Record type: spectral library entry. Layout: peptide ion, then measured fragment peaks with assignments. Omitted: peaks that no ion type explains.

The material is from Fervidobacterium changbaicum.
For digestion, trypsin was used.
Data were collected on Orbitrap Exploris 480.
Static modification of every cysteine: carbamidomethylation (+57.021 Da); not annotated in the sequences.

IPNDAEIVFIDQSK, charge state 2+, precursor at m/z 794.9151
120.081 <33>[imm. F] 129.102 <26>[y1-H2O] 130.087 <11>[y1-NH3] 147.113 <23>[y1] 183.149 <66>[a2] 184.109 <18>[int. PN-CO] 211.144 <52>[b2] 212.102 <45>[int. PN] 234.145 <31>[y2] 327.129 <60>[int. PND]
344.194 <14>[y3-H2O] 345.178 <29>[y3-NH3] 362.202 <35>[y3] 376.185 <11>[int. FID] 398.167 <44>[int. PNDA] 430.157 <14>[int. NDAE] 440.210 <15>[b4] 477.228 <62>[y4] 527.213 <58>[int. PNDAE] 590.315 <24>[y5]
612.300 <12>[a6] 640.292 <53>[b6] 729.365 <15>[y13-H2O(2+)] 729.871 <17>[y13-H2O(2+) M+1] 737.383 <83>[y6] 738.377 <92>[y13(2+)] 753.379 <15>[b7] 836.450 <100>[y7] 949.536 <55>[y8] 1078.578 <54>[y9]
1149.613 <23>[y10] 1264.645 <31>[y11] 1378.688 <50>[y12] 1475.739 <13>[y13]
Reliability: confident, 99%